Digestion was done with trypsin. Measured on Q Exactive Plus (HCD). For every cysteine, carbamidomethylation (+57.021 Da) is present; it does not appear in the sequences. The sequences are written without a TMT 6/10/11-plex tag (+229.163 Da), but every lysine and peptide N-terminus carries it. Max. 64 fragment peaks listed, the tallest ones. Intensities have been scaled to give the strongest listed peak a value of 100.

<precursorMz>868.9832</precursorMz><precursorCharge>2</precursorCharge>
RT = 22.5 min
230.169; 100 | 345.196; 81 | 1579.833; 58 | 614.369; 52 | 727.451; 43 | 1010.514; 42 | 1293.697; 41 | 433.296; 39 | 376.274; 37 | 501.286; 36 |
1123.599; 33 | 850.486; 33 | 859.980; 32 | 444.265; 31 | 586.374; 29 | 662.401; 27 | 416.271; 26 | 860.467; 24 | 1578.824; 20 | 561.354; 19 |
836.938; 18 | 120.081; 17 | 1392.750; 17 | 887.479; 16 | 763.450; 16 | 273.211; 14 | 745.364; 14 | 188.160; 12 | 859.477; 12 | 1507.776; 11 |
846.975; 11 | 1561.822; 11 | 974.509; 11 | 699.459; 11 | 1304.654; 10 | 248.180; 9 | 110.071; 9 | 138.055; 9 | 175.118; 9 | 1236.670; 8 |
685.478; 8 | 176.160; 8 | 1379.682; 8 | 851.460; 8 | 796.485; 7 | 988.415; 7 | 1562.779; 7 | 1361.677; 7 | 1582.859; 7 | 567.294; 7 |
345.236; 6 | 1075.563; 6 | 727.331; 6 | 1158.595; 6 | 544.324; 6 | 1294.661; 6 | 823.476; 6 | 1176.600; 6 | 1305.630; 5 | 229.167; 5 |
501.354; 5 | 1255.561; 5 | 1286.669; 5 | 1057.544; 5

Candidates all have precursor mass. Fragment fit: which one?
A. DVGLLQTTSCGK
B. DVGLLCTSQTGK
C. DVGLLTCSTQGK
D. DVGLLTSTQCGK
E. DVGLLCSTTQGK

Option E.

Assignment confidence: firm
Fragment assignments: 230.169 (whole tag), 345.196 (b1), 376.274 (y1), 416.271 (a2), 433.296 (y2), 444.265 (b2), 501.286 (b3), 544.324 (y3-17), 561.354 (y3), 586.374 (a4), 614.369 (b4), 662.401 (y4), 699.459 (a5), 727.451 (b5), 763.450 (y5), 850.486 (y6), 859.980 (prec-18(2+)), 860.467 (prec-17(2+)), 887.479 (b6), 974.509 (b7), 1010.514 (y7), 1057.544 (b8-18), 1075.563 (b8), 1123.599 (y8), 1158.595 (b9-18), 1176.600 (b9), 1236.670 (y9), 1286.669 (b10-18), 1293.697 (y10), 1304.654 (b10), 1361.677 (b11)